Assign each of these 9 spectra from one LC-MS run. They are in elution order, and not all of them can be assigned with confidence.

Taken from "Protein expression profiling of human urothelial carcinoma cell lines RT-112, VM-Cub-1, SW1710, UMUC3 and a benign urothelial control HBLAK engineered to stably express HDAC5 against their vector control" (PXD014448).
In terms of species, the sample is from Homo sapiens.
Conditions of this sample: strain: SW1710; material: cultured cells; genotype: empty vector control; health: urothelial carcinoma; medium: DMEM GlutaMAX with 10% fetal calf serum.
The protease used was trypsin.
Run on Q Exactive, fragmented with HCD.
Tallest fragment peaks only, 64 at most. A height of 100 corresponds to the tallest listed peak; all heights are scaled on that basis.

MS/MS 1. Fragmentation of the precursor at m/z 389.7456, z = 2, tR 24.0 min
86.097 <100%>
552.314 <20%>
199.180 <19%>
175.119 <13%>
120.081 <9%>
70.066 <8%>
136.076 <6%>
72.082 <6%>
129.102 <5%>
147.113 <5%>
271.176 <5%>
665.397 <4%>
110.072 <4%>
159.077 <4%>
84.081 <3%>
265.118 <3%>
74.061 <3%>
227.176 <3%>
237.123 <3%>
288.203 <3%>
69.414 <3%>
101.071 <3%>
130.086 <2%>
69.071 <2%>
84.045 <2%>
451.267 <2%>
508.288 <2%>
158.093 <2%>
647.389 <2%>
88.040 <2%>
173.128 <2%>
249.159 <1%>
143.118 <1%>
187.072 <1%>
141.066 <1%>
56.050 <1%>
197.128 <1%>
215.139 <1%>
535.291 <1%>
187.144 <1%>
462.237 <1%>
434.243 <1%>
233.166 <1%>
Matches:
1) KVSLFGK	about even
Matched peaks:
ion	m/z
immonium V	72.082
immonium K-NH3	84.081
immonium L/I	86.097
immonium F	120.081
y1-H2O+	129.102
y1-NH3+	130.086
y1+	147.113

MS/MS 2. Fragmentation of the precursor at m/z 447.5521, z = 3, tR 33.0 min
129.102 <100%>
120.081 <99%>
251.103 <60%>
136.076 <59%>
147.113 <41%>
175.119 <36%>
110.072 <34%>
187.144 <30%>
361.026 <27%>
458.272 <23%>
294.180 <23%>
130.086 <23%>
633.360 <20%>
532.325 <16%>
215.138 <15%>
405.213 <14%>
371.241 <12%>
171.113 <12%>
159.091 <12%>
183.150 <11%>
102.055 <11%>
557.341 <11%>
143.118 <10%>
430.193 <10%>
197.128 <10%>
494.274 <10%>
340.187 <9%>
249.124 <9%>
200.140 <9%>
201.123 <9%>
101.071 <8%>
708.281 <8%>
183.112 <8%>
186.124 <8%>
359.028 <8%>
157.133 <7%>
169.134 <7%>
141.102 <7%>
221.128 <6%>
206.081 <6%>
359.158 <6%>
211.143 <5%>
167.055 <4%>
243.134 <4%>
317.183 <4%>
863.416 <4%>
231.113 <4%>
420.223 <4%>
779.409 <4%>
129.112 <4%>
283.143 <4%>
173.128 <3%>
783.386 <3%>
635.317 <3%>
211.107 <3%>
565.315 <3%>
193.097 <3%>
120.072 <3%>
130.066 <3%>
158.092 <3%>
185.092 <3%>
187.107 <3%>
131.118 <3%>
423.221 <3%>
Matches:
1) DYAKDDPLEFK	almost certain
Modified residues: none; Bond coverage: 5 of 10; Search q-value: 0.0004; Protein match: Integrin alpha-V (ITGAV, P06756)
Matched peaks:
ion	m/z
immonium E	102.055
immonium F	120.081
y1-H2O+	129.102
y1-NH3+	130.086
immonium Y	136.076
y1+	147.113
a2+	251.103
y2+	294.180
y5++	317.183
int. PLE	340.187
int. KDD	359.158
y3-H2O+	405.213
y3+	423.221
int. AKDD	430.193
y5+	633.360
b6+	708.281
y7+	863.416

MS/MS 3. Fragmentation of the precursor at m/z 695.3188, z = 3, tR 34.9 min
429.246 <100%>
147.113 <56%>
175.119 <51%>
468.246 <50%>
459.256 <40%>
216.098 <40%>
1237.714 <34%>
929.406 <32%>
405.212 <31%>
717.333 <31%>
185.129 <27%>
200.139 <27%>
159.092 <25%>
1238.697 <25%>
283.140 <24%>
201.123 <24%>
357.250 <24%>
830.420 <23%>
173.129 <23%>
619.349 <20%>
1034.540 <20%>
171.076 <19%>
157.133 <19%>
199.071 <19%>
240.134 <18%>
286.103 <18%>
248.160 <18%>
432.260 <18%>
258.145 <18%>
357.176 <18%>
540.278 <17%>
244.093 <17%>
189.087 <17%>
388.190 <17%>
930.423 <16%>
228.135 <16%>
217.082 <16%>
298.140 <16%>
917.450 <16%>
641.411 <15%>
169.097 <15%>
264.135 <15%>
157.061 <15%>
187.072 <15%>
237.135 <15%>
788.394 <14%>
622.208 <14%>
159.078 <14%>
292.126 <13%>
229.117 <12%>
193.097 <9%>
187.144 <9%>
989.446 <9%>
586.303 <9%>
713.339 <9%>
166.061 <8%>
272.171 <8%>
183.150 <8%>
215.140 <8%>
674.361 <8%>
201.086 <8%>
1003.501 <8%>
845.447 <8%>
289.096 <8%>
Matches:
1) QYLINSQC[+57.0215]C[+57.0215]SLC[+57.0215]QPGQK	highly likely
Modified residues: carbamidomethylation on C8, carbamidomethylation on C9 and carbamidomethylation on C12; Bond coverage: 7 of 16; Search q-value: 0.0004; Protein match: Tumor necrosis factor receptor superfamily member 5 (CD40, P25942)
Matched peaks:
ion	m/z
y1+	147.113
y2-NH3+	258.145
a2+	264.135
int. QPG	283.140
b2+	292.126
b3-NH3+	388.190
b3+	405.212
y4+	429.246
y5-NH3+	540.278
y6+	717.333
y7+	830.420
y8+	917.450
b8-H2O+	989.446

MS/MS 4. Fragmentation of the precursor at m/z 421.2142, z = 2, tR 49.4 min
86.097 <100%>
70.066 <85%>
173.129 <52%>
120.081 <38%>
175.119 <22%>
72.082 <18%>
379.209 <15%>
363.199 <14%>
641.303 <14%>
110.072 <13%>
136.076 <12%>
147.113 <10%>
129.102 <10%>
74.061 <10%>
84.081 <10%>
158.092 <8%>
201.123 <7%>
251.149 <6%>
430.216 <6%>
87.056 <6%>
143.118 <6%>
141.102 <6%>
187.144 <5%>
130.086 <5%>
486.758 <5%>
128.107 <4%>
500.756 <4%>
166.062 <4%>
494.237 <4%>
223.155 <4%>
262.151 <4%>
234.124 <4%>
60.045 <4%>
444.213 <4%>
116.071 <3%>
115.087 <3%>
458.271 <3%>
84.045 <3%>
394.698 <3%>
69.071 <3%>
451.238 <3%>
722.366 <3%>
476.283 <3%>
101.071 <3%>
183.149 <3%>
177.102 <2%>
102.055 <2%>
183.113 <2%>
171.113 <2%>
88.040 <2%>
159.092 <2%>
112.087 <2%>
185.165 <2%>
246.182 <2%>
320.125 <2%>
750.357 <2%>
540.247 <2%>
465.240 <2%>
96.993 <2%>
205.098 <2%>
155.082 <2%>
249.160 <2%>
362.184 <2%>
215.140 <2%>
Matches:
1) SIFDGFR	almost certain
Modified residues: none; Bond coverage: 4 of 6; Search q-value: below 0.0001; Protein match: UBX domain-containing protein 7 (UBXN7, O94888)
Matched peaks:
ion	m/z
a1+	60.045
immonium L/I	86.097
immonium D	88.040
immonium R-NH3	112.087
immonium F	120.081
y1-NH3+	158.092
a2+	173.129
y1+	175.119
int. GF-CO	177.102
b2-H2O+	183.113
b2+	201.123
int. GF	205.098
int. FDG	320.125
y3-NH3+	362.184
y3+	379.209
y4+	494.237
y5+	641.303

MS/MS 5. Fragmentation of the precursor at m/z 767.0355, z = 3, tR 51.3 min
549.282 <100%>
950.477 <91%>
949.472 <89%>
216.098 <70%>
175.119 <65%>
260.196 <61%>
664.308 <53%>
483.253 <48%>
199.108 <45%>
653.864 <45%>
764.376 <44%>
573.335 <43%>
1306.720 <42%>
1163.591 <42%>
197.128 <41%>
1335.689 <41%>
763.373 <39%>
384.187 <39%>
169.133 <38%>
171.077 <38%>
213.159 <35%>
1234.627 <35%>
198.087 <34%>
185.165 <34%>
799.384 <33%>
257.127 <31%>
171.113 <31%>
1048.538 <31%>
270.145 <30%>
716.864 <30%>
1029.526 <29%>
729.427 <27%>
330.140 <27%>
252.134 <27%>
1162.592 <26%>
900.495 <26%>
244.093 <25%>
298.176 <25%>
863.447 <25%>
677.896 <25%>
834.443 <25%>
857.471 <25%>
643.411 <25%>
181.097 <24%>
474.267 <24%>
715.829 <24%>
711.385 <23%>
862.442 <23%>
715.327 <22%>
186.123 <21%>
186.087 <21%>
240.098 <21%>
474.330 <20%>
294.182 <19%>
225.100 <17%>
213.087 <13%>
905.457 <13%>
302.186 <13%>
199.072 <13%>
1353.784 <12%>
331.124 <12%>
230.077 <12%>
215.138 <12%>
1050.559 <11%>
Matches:
1) GASSSTNDASDPTTKEFETLIK	highly likely
Modified residues: none; Bond coverage: 6 of 21; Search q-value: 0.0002; Protein match: Carboxypeptidase D (CPD, O75976)
Matched peaks:
ion	m/z
b3-H2O+	198.087
b3+	216.098
y2+	260.196
y5++	302.186
y4+	474.330
y11++	653.864
y12++	711.385
y11+	1306.720
Probably mixed in: VPTANVSVVDLTC[+57.0215]R/2 at m/z 765.90, with y1+ 175.119, b2+ 197.128, b3+ 298.176, b5+ 483.253, y4+ 549.282, y5+ 664.308, y6+ 763.373, y7+ 862.442, y8+ 949.472, y9+ 1048.538, y10+ 1162.592

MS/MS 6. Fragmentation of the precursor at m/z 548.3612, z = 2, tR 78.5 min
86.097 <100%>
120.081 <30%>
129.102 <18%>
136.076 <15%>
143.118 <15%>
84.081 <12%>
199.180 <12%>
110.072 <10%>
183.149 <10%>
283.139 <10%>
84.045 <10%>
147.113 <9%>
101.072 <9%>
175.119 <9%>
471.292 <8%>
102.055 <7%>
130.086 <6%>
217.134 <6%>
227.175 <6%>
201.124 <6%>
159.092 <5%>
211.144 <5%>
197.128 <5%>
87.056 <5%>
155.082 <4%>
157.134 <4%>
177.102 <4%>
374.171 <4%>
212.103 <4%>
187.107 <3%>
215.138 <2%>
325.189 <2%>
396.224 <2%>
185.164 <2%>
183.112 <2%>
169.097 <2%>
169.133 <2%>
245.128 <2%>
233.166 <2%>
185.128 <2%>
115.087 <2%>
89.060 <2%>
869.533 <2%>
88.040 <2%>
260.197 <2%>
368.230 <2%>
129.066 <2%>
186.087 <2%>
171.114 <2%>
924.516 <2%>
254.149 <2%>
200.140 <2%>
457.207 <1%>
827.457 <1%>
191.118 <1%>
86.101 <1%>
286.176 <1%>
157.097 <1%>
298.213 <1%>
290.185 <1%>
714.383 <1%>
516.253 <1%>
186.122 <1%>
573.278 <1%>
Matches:
1) LLSVVLPNIK	highly likely
Modified residues: none; Bond coverage: 4 of 9; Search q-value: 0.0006; Protein match: E3 ubiquitin-protein ligase UBR1 (UBR1, Q8IWV7)
Matched peaks:
ion	m/z
immonium K-NH3	84.081
immonium L/I	86.097
immonium N	87.056
y1-H2O+	129.102
y1-NH3+	130.086
y1+	147.113
a2+	199.180
b2+	227.175
y2+	260.197
int. SVV	286.176
int. LPN	325.189
y4+	471.292

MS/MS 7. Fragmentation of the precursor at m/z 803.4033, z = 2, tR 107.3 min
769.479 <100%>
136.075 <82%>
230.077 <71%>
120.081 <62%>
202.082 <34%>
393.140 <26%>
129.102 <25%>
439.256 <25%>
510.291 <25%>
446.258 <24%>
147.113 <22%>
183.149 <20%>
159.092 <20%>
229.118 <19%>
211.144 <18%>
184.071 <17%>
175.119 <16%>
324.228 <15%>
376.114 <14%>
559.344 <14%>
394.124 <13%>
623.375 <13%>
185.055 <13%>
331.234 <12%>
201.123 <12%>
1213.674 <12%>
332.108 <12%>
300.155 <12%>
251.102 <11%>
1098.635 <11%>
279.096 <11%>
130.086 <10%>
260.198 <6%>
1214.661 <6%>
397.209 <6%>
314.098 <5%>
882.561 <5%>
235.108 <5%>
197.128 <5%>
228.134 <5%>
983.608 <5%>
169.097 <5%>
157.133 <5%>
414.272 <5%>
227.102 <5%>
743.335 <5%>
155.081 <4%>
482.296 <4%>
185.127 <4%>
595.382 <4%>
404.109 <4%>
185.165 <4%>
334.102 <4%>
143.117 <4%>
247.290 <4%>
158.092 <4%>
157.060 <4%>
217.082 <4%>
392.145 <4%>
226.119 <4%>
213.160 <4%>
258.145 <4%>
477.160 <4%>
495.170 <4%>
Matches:
1) NDYDDTIPILDALK	almost certain
Modified residues: none; Bond coverage: 11 of 13; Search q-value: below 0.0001; Protein match: Mucosa-associated lymphoid tissue lymphoma translocation protein 1 (MALT1, Q9UDY8)
Matched peaks:
ion	m/z
y1-H2O+	129.102
y1-NH3+	130.086
immonium Y	136.075
y1+	147.113
int. AL-CO	157.133
int. IP-CO	183.149
int. AL	185.127
int. LD-CO	201.123
a2+	202.082
int. IP	211.144
int. DT	217.082
int. LD	229.118
b2+	230.077
int. DY-CO	251.102
y2+	260.198
int. DY	279.096
int. LDA	300.155
int. DDT-H2O	314.098
int. IPI	324.228
y3+	331.234
int. DDT	332.108
b3-NH3+	376.114
b3+	393.140
int. DYD	394.124
int. PILD	439.256
y4+	446.258
int. YDDT	495.170
int. PILDA	510.291
y5+	559.344
int. PILDAL	623.375
y7+	769.479
y8+	882.561
y9+	983.608
y10+	1098.635
y11+	1213.674

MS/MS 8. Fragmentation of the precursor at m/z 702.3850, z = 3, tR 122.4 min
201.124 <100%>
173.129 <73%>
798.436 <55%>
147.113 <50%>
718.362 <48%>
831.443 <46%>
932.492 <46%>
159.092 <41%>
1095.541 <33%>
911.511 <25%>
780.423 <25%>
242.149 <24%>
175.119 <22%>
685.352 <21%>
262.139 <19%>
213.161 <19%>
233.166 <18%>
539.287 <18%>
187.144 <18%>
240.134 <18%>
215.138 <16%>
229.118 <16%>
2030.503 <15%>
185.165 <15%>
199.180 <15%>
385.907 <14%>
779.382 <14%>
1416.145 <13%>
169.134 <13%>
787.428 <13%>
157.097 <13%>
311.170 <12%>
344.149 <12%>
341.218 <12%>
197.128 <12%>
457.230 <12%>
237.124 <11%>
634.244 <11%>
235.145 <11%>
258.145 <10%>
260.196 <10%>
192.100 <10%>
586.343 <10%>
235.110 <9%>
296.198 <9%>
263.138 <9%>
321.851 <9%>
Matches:
1) EKADIQLLVYTIDDLIDK	almost certain
Modified residues: none; Bond coverage: 10 of 17; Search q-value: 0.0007; Protein match: Palmitoyl-protein thioesterase ABHD10, mitochondrial (ABHD10, Q9NUJ1)
Matched peaks:
ion	m/z
y1+	147.113
int. LV-CO	185.165
int. TI-CO	187.144
int. TI-H2O	197.128
int. DI-CO	201.124
int. LV	213.161
int. TI	215.138
int. DI	229.118
int. VY-CO	235.145
b2-H2O+	240.134
int. IQ	242.149
b2+	258.145
y2+	262.139
int. VY	263.138
b3-H2O+	311.170
int. IDDL	457.230
b5-H2O+	539.287
b6+	685.352
y6+	718.362
b7-H2O+	780.423
b7+	798.436
y7+	831.443
b8+	911.511
y8+	932.492
y9+	1095.541

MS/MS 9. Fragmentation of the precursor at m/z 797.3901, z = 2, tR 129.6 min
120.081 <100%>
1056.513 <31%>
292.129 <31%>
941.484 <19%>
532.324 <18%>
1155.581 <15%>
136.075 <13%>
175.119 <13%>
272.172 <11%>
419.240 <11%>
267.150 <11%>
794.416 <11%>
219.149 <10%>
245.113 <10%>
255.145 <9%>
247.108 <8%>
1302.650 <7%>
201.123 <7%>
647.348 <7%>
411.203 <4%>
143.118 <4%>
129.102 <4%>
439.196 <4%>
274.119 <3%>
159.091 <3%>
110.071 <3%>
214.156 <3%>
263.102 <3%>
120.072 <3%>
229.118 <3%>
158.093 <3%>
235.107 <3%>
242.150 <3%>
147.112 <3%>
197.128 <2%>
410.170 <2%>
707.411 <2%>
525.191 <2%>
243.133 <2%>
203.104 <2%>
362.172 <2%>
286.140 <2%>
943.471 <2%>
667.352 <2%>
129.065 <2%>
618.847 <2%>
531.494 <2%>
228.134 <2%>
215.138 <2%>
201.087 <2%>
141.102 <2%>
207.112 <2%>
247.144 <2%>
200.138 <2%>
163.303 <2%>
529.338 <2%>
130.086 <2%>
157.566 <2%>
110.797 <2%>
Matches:
1) SGFFVDFFDIFPR	almost certain
Modified residues: none; Bond coverage: 10 of 12; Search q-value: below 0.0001; Protein match: von Willebrand factor A domain-containing protein 8 (VWA8, A3KMH1)
Matched peaks:
ion	m/z
immonium F	120.081
y1-NH3+	158.093
y1+	175.119
int. DI-CO	201.123
int. FV-CO	219.149
int. DI	229.118
int. DF-CO	235.107
int. FV	247.144
y2-NH3+	255.145
int. DF	263.102
y2+	272.172
b3-H2O+	274.119
b3+	292.129
int. FVD	362.172
int. DFF	410.170
a4+	411.203
y3+	419.240
b4+	439.196
y4+	532.324
y5+	647.348
y6+	794.416
y7+	941.484
y8+	1056.513
y9+	1155.581
y10+	1302.650